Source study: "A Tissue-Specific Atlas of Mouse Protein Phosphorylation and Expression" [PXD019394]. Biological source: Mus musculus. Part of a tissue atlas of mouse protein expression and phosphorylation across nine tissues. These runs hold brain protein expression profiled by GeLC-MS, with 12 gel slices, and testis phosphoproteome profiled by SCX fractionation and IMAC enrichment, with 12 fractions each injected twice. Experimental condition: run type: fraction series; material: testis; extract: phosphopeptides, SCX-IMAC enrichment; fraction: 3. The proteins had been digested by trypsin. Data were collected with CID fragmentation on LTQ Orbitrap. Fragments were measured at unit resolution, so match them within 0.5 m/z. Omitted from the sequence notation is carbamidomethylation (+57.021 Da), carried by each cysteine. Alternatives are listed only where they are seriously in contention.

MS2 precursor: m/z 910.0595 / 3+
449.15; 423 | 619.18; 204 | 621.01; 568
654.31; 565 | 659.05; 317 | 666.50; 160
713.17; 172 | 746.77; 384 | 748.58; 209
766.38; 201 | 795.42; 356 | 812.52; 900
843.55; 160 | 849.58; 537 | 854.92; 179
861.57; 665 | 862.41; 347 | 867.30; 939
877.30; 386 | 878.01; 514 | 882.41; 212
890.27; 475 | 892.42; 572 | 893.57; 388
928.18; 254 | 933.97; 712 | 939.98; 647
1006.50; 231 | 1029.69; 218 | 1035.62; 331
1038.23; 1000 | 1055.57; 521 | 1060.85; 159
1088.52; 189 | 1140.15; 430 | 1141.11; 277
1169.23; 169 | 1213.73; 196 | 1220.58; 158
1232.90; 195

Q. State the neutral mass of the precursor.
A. Multiplying (m/z − 1.00728) by 3 gives a neutral mass of 2727.157 Da.

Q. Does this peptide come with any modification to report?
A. Yes. Modification(s): cyclisation to pyroglutamate on the N-terminus and phosphorylation on S3.

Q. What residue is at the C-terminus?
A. Arginine [R].

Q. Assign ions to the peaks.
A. y(3) +CNR at 449.15; y(5) +GI at 619.18; y(6) +E at 748.58; y(9) +LIN at 1088.52; y(13)^2 at 812.52; y(14)^2 +R at 890.27; y(15)^2 +V at 939.98; y(17)^2 +PV at 1038.23; b(5) at 654.31; b(15)^2 at 933.97; b(17)^2 +NE at 1055.57; b(17)-H3PO4^2 at 1006.50; b(10) or b(20)^2 at 1220.58

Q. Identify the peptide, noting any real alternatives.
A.
1. [-17.0265]-QDS[+79.9663]MEPVVRDPCYLINEGICNR (99%)

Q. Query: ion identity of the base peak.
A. m/z 1038.23: y(17)^2, the last 17 residues (PVVRDPCYLINEGICNR), charge 2+.

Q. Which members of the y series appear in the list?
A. y3, y5, y6, y9, y13, y14, y15 and y17.

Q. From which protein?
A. Isoform 3 of TSC22 domain family protein 3 (Tsc22d3, Q9Z2S7-3), residues 69 to 90 (not unique: other genes encoding it, 1).